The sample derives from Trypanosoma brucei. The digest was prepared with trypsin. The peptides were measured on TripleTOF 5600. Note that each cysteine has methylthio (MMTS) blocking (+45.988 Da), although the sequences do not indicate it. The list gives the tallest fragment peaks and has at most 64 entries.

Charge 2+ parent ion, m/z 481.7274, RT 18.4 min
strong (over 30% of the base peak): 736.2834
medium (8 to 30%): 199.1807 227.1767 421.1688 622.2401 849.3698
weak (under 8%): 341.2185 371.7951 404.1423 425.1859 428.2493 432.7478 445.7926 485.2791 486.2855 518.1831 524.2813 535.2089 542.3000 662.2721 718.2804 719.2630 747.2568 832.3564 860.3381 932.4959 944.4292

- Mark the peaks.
  421.1688: y(3), 535.2089: y(4), 622.2401: y(5), 736.2834: y(6), 849.3698: y(7), 425.1859: y(7)++, 227.1767: b(2), 341.2185: b(3), 428.2493: b(4), 542.3000: b(5), 404.1423: y(3)-NH3, 518.1831: y(4)-NH3, 718.2804: y(6)-H2O, 719.2630: y(6)-NH3, 832.3564: y(7)-NH3, 524.2813: b(5)-H2O, 199.1807: a(2)

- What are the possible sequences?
  IINSNPCR
Conf.: very strong
Next best: none in contention

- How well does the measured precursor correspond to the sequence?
  The calculated value is m/z 481.7310, and the resulting error is -7.4 ppm.

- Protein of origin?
  Post-transcriptional regulator MKT1L (MKT1L, Q38C92), residues 986 to 993.

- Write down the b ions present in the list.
  b2, b3, b4 and b5.

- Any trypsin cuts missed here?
  It has none.